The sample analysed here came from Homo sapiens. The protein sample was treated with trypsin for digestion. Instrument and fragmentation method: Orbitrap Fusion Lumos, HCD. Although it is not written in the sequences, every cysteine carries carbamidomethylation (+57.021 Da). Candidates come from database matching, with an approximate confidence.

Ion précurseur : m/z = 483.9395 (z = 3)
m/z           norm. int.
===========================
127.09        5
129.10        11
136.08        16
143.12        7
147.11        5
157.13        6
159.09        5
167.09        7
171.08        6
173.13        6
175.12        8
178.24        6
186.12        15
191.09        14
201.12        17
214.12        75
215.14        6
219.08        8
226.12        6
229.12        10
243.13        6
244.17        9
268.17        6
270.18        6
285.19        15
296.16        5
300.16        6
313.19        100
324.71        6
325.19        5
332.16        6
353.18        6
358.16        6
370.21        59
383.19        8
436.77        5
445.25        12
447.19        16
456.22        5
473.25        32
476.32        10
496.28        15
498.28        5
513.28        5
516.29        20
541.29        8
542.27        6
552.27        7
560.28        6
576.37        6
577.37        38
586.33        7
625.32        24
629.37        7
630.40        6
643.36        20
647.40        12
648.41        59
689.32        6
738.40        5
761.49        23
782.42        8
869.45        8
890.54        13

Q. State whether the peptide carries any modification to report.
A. Yes, namely oxidation on M1, a heavy SILAC label on R11 and a SILAC label on K12.

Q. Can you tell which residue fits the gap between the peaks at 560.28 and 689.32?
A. The gap equals 129.04 and corresponds to glutamate (E), which has a residue mass of 129.04.

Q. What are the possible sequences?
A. M[Oxidation]ALDIEIATYR[Label:13C(6)]K[Label:2H(4)] (0.99)

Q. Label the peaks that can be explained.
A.
136.08  immonium Y
157.13  y2^2
191.09  a2
219.08  b2
268.17  b3-64
300.16  ALD internal
324.71  y5^2
332.16  b3
358.16  DIE internal
383.19  b4-64
436.77  y7-18^2
447.19  b4
476.32  y3
496.28  b5-64
498.28  ATYR[Label:13C(6)] internal
560.28  b5
577.37  y4
625.32  b6-64
630.40  y5-18
648.41  y5
689.32  b6
738.40  b7-64
761.49  y6
890.54  y7

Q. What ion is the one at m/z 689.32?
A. Peak at m/z 689.32, assigned b6: the first 6 residues (MALDIE), charge 1+.

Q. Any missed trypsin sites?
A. Missed sites: 0.

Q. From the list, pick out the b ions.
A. b2, b3, b4, b5 and b6.

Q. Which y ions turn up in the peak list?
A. y2, y3, y4, y5, y6 and y7.